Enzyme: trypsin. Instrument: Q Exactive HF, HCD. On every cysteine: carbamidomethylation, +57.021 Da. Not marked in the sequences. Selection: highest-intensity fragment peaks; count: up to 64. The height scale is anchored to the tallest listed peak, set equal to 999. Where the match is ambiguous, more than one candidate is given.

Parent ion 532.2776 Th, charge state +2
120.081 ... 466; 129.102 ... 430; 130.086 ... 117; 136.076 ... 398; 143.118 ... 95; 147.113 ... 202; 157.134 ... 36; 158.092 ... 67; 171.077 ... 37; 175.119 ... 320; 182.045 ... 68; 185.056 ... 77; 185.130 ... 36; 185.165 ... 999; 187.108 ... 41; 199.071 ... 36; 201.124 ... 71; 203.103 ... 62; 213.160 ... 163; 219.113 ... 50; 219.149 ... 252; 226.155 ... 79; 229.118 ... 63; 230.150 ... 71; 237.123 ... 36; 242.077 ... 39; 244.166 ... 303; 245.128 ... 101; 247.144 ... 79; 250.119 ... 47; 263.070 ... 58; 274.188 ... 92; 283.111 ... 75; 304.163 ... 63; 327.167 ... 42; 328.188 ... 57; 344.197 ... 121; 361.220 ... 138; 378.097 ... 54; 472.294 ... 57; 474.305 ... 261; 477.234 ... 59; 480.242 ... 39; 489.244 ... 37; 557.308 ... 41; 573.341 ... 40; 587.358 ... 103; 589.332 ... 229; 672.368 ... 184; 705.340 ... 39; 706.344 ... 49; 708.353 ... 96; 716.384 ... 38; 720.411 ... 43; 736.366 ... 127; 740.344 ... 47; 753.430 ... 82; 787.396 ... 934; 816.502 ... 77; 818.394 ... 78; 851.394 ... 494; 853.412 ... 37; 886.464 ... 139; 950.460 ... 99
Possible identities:
* LVDM(+15.99)DLSVR (confidence 0.99)
PTMs: oxidation on M4
Monoisotopic mass: 1062.5379 Da
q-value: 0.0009
Measured neutral mass: 1062.541 Da
Residues the ladder does not order: none
What each peak is:
175.119: y(1)
274.188: y(2)
361.220: y(3)
474.305: y(4)
589.332: y(5)
736.366: y(6)
851.394: y(7)
950.460: y(8)
213.160: b(2)
328.188: b(3)
158.092: y(1)-NH3
344.197: y(3)-NH3
672.368: y(6)-CH4SO
787.396: y(7)-CH4SO
886.464: y(8)-CH4SO
185.165: a(2)
378.097: int. DM(+15.99)D
Probable co-eluting peptide: VFTKPFVPK, 2+, precursor 531.82. Ions: y(1) 147.113, y(2) 244.166, b(2) 247.144, b(5) 573.341, y(5) 587.358, b(6) 720.411, y(7) 816.502